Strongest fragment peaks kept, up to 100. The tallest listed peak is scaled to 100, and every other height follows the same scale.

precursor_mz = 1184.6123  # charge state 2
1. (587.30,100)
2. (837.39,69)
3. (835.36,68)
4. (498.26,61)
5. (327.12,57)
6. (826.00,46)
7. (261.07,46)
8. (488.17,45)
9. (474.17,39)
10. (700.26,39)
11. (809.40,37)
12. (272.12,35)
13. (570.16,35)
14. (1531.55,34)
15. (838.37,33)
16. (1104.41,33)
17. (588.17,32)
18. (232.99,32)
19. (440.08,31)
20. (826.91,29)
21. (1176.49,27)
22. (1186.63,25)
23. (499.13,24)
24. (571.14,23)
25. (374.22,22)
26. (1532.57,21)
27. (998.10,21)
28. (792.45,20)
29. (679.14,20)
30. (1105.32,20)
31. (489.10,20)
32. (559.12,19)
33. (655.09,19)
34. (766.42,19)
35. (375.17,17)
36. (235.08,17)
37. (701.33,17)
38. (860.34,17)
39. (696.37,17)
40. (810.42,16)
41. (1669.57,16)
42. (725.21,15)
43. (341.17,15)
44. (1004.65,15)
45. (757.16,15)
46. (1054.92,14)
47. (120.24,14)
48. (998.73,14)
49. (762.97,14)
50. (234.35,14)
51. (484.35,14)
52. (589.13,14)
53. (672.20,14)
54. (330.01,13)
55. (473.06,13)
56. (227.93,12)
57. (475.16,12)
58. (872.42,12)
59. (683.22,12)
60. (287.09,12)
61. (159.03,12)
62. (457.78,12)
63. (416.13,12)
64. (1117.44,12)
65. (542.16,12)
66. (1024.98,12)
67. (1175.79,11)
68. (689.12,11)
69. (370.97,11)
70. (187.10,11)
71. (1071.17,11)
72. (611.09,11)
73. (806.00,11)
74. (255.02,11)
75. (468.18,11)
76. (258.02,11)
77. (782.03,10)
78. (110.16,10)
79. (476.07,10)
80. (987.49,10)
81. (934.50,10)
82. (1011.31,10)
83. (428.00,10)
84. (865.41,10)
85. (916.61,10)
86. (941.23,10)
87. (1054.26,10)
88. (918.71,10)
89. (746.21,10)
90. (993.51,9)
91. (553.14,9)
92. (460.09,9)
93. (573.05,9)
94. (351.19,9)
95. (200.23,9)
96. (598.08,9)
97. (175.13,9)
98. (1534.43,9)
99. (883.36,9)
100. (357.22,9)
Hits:
- FIINVIHPTNDMLC[Carbamidomethyl]SDIIPR (99%)
Mods: carbamidomethylation on C14; Chemical formula: C105H170N28O30S2; Calculated mass: 2367.2079 Da; Bonds covered: 12 of 19
Marked peaks: 175.13 [y1] | 272.12 [y2] | 498.26 [y4] | 700.26 [y6] | 860.34 [y7] | 1104.41 [y9] | 1531.55 [y13] | 766.42 [y13(2+)] | 998.10 [y17(2+)] | 261.07 [b2] | 374.22 [b3] | 488.17 [b4] | 587.30 [b5] | 837.39 [b7] | 934.50 [b8] | 255.02 [y2-NH3] | 570.16 [b5-NH3] | 232.99 [a2] | 809.40 [a7] | 683.22 [b6-NH3 or y6-NH3] | 826.00 [y14-H2O(2+) or b14-H2O(2+)] | 835.36 [y14(2+) or b14(2+)] | 1175.79 [parent-H2O(2+)] | 489.10 [b4 13C] | 499.13 [y4 13C] | 588.17 [b5 13C] | 701.33 [y6 13C] | 838.37 [b7 13C] | 1105.32 [y9 13C] | 1532.57 [y13 13C]

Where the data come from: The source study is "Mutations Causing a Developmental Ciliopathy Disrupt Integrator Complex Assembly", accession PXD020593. Species in the dataset: Drosophila melanogaster and Homo sapiens. Conditions of this sample: strain: S2. Protease: trypsin. For these measurements the instrument was Orbitrap Fusion. Low-resolution MS/MS; allow 0.5 m/z on fragment masses.